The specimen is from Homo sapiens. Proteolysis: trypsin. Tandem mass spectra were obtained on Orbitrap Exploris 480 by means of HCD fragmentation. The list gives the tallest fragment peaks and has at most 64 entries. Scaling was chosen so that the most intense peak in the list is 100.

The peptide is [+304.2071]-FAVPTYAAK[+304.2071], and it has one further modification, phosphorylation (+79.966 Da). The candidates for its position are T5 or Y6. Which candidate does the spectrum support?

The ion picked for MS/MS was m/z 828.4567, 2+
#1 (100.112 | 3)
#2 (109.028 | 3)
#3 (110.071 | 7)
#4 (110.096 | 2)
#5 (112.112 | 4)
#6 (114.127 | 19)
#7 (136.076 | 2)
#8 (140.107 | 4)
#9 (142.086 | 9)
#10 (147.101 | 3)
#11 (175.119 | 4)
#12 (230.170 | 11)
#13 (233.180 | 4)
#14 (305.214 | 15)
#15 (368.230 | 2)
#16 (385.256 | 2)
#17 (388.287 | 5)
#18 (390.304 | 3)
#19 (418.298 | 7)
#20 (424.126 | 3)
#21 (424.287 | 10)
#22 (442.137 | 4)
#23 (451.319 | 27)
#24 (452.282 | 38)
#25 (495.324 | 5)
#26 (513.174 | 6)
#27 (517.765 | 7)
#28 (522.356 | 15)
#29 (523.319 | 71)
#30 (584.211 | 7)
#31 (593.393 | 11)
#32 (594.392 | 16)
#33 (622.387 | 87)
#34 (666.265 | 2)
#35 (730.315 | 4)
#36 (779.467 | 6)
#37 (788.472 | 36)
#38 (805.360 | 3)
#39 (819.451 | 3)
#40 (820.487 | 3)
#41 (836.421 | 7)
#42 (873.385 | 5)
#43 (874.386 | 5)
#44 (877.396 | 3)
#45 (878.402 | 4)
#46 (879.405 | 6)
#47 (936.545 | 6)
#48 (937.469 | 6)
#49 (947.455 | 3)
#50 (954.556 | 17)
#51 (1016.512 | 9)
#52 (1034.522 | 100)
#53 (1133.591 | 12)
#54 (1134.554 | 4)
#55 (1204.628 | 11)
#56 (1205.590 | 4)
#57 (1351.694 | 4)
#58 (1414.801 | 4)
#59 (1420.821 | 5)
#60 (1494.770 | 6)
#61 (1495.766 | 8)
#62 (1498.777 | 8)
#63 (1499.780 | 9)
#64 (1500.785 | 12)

The ion evidence from b5 at 820.487 and y4 at 836.421 matches a modified Y6 and not a modification on T5. Y6 carries the modification: [+304.2071]-FAVPTY[+79.9663]AAK[+304.2071].

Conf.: almost certain, 99%
Peak annotations: y1 = 451.32, y2 = 522.36, y3 = 593.39, y4 = 836.42, y5 = 937.47, y6 = 1034.52, y6++ = 517.77, y7 = 1133.59, y8 = 1204.63, b1 = 452.28, b2 = 523.32, b3 = 622.39, b5 = 820.49, b7 = 1134.55, b8 = 1205.59, y6-H2O = 1016.51, a1 = 424.29, a2 = 495.32, a3 = 594.39, precursor-H3PO4++ = 779.47, precursor-H2O++ = 819.45, int PTY[+79.9663]-H2O = 424.13, int PTY[+79.9663] = 442.14, int PTY[+79.9663]A = 513.17, int PTY[+79.9663]AA = 584.21, imm. Y = 136.08, intact tag = 305.21